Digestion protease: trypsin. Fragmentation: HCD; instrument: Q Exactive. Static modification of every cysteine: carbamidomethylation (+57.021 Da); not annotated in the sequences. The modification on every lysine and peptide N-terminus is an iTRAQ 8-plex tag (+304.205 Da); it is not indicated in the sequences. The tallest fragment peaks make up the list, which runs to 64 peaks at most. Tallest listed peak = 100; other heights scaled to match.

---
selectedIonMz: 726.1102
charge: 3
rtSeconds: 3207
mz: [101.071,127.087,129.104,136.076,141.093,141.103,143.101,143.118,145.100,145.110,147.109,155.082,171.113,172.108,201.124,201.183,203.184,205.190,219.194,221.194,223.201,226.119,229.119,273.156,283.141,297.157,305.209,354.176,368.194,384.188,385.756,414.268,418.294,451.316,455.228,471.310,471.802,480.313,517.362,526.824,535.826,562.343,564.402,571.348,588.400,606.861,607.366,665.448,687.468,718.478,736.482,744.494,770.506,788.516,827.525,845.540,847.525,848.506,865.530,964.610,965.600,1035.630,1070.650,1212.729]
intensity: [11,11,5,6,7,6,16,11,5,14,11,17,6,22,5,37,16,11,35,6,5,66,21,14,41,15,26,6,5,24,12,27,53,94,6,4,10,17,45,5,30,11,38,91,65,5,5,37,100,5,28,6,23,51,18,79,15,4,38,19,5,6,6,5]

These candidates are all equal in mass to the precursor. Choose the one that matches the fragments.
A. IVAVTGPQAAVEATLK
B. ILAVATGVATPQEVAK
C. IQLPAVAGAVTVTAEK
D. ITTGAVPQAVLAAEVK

Answer: A
Number of matched b and y ions: 15 for A, 2 for B, 3 for C and 3 for D.

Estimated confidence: very high
Ions assigned:
687.468	b4
451.316	y1
845.540	b6
226.119	int(PQ)
588.400	b3
418.294	b1
788.516	b5
517.362	b2
283.141	int(GPQ)
564.402	y2
865.530	y5
665.448	y3
736.482	y4
305.209	intact tag
384.188	int(TGPQ)
770.506	b5-H2O
229.119	int(VE)
964.610	y6
827.525	b6-H2O
155.082	int(GP)
847.525	y5-H2O
297.157	int(PQA)
101.071	imm Q
127.087	int(GP-CO)
143.118	int(VA-CO)
1035.630	y7
1070.650	b8
171.113	int(VA)
354.176	int(GPQA)
368.194	int(PQAA)
201.124	int(VT)
718.478	y4-H2O
1212.729	b10
848.506	y5-NH3